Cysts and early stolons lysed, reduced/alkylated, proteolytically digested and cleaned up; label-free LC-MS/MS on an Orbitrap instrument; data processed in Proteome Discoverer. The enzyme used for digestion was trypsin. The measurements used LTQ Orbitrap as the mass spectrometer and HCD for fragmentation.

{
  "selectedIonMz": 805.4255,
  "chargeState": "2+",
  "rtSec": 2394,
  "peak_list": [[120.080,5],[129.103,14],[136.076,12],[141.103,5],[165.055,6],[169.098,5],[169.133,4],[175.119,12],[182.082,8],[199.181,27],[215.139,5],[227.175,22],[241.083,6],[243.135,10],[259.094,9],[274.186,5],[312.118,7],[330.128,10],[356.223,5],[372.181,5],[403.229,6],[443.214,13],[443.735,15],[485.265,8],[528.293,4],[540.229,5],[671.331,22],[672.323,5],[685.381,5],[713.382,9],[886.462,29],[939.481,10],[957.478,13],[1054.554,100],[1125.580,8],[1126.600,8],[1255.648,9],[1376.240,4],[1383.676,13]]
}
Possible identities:
1. IIEEAPAPGLTDEVR, 0.99
Modified residues: none; Molecular formula: C70H116N18O25; Monoisotopic mass: 1608.8359 Da; Mass error: +0.3 ppm; Share of listed intensity explained: 70%; Backbone bonds with an ion: 8 of 14; Measured neutral mass: 1608.836 Da
Peak assignments:
141.103	internal-AP-CO
169.098	internal-AP
175.119	y1
199.181	a2
215.139	internal-LT
227.175	b2
241.083	internal-EE-H2O
243.135	internal-IE
259.094	internal-EE
274.186	y2
312.118	internal-EEA-H2O
330.128	internal-EEA
356.223	b3
403.229	y3
443.214	internal-IEEA
443.735	y8++
485.265	b4
886.462	y8
939.481	y9-H2O
1054.554	y10
1125.580	y11
1383.676	y13